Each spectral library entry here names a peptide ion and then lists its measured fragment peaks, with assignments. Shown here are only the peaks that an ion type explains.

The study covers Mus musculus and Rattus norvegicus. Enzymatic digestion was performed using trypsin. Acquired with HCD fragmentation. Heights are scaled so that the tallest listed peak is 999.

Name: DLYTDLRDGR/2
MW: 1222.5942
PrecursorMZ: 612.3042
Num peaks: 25
112.0869 46 immonium R-NH3
136.0755 415 immonium Y
175.1188 150 y1
201.1230 346 a2
229.1177 168 b2
232.1400 999 y2
308.6791 686 y5^2+
347.1652 56 y3
366.1924 37 y6^2+
385.2177 59 internal DLR
392.1799 43 b3
416.7112 44 y7^2+
486.2398 33 y4-NH3
489.7348 41 y8-NH3^2+
498.2476 126 y8^2+
554.7897 603 y9^2+
599.3260 47 y5-NH3
603.3018 92 p-H2O^2+
603.7933 111 p-NH3^2+
616.3563 50 y5
714.3536 75 y6-NH3
815.3983 177 y7-NH3
877.4377 113 b7
978.4608 115 y8-NH3
992.4651 504 b8
Match probability: 0.99